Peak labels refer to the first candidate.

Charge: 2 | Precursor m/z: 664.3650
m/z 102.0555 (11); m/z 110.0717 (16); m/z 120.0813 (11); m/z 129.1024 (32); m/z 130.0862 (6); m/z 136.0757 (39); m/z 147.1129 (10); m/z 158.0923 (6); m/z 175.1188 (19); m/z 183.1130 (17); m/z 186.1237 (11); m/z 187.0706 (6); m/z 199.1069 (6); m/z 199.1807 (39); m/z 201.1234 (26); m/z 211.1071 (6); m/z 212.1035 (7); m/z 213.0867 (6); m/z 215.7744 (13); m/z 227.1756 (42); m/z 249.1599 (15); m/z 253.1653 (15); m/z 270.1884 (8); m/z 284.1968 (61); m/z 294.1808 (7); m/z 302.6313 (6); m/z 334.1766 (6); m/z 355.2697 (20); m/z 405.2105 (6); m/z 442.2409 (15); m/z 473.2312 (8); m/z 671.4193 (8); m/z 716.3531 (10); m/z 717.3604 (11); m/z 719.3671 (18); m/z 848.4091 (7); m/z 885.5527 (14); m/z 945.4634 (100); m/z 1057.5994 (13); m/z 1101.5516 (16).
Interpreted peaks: 175.1188 is y1 | 719.3671 is y7 | 848.4091 is y8 | 945.4634 is y9 | 473.2312 is y9^2 | 1101.5516 is y11 | 227.1756 is b2 | 284.1968 is b3 | 158.0923 is y1-NH3 | 199.1807 is a2 | 183.1130 is LS-H2O internal | 187.0706 is EG internal | 201.1234 is LS internal | 102.0555 is E immonium
Likeliest peptide: ILGVPEGAELSSR
Confidence: 99%
Modifications: none
Theoretical neutral mass: 1326.7143 Da
Precursor error: +0.8 ppm
Intensity explained: 54%
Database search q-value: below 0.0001
From protein: Major facilitator superfamily domain containing protein (EmuJ_000201300, A0A087W0J5)
Location: 52-64
Protein's organism: Echinococcus multilocularis
Neutral mass: 1326.715 Da
Stretches of unproven order: G7-S12
Likely interfering peptide: IRGDTLGIVGLGR/2 at m/z 663.90, with 442.2409 is b4 | 671.4193 is y7 | 885.5527 is y9 | 1057.5994 is y11

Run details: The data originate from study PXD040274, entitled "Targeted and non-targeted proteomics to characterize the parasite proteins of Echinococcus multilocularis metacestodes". Sample source (organism): Echinococcus multilocularis. Conditions of this sample: material: metacestode vesicle tissue; method: nanoLC C18, Q Exactive, data-dependent label-free. The enzyme used for digestion was trypsin. These are HCD spectra.